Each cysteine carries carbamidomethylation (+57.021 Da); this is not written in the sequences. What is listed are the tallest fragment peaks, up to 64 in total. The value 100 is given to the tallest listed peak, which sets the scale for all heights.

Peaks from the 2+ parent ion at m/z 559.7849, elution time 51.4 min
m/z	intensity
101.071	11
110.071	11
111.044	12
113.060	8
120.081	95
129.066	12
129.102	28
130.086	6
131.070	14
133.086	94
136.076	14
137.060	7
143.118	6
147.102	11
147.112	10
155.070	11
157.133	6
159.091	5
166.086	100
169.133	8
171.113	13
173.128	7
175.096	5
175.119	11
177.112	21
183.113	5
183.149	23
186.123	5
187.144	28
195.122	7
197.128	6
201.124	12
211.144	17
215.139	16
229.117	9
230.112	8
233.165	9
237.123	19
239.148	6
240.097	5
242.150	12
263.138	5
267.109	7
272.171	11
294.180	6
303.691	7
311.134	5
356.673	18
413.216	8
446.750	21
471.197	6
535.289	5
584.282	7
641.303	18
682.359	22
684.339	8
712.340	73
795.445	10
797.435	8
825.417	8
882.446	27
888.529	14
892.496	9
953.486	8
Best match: HEGFLGALGAF
Conf.: 99%
Modified residues: none | Chemical formula: C53H75N13O14 | Calculated mass: 1117.5556 Da | Neutral mass: 1117.555 Da | Termini: one end was not made by the enzyme | Stretches of unproven order: H1-E2
Assigned peaks:
| m/z | ion |
|---|---|
| 101.071 | int GA-CO |
| 110.071 | imm. H |
| 120.081 | imm. F |
| 129.066 | int GA |
| 143.118 | int LG-CO |
| 166.086 | y1 |
| 171.113 | int LG |
| 237.123 | y2 |
| 242.150 | int LGA |
| 267.109 | b2 |
| 356.673 | b7 2+ |
| 413.216 | b8 2+ |
| 471.197 | b4 |
| 535.289 | y6 |
| 584.282 | b5 |
| 641.303 | b6 |
| 712.340 | b7 |
| 795.445 | y8 |
| 825.417 | b8 |
| 882.446 | b9 |
| 953.486 | b10 |

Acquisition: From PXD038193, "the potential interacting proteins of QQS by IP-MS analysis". Species sampled: Arabidopsis thaliana. Conditions of this sample: material: anthers; time: flower stage 12-15; genotype: wild type; extract: anti-FLAG immunoprecipitation. Protein digestion was performed with trypsin. Acquired on LTQ with HCD.